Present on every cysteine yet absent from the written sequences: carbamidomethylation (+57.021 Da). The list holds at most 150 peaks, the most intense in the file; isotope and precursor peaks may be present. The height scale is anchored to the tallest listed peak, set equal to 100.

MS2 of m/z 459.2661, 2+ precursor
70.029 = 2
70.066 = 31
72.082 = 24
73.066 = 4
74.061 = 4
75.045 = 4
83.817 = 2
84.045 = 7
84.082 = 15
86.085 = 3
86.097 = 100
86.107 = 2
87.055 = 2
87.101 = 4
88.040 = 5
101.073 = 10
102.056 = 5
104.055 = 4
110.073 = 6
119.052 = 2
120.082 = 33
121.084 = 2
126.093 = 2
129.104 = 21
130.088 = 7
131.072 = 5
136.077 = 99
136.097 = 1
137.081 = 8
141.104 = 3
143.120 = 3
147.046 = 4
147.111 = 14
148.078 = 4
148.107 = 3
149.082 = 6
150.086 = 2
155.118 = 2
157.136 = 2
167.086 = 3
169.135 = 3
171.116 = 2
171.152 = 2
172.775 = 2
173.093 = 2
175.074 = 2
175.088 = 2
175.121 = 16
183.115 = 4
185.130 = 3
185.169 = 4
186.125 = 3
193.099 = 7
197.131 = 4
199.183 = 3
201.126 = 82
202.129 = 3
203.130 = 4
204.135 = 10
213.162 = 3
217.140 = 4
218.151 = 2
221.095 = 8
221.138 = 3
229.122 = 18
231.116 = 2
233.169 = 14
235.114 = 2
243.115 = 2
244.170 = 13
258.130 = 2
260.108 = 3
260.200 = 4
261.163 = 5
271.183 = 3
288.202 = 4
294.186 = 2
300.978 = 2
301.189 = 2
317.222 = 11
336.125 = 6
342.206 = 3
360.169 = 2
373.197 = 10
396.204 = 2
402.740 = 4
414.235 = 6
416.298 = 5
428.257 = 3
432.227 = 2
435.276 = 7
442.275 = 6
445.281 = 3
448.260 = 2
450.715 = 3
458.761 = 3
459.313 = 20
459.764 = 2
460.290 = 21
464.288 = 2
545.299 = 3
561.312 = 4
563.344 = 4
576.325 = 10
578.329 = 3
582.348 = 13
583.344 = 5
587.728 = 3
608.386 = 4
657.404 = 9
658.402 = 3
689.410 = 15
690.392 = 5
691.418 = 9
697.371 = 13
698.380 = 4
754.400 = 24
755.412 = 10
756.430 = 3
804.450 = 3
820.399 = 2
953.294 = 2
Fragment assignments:
y2 204.135
y3 317.222
y4 445.281
y5 576.325
y6 689.410
b2 229.122
b3 342.206
y1-H2O 129.104
y1-NH3 130.088
y2-H2O 186.125
y4-NH3 428.257
b6-NH3 697.371
b7-NH3 754.400
a1 88.040
a2 201.126
int(LMQ) 373.197
Imm-Q-NH3 84.045
Imm-K-NH3 84.082
Imm-L/I 86.097
Imm-Q 101.073
Imm-M 104.055
Imm-L/I isotope 87.101
a2 isotope 202.129
b6-NH3 isotope 698.380
Assignment: DILMQIGK - confident
Modifications: none | Chemical formula: C40H72N10O12S | Calculated monoisotopic mass: 916.5052 Da | Share of listed intensity explained: 39% | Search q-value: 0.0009 | From protein: Dimethyladenosine transferase 2, mitochondrial (TFB2M, Q9H5Q4) | Organism: Homo sapiens | Measured neutral mass: 916.518 Da

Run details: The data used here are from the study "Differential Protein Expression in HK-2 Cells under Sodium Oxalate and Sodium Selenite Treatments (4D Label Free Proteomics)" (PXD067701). The analysed material came from Homo sapiens. Sample details: strain: HK-2; material: cells. The protease here was trypsin. MS instrument: Q Exactive | fragmentation: HCD.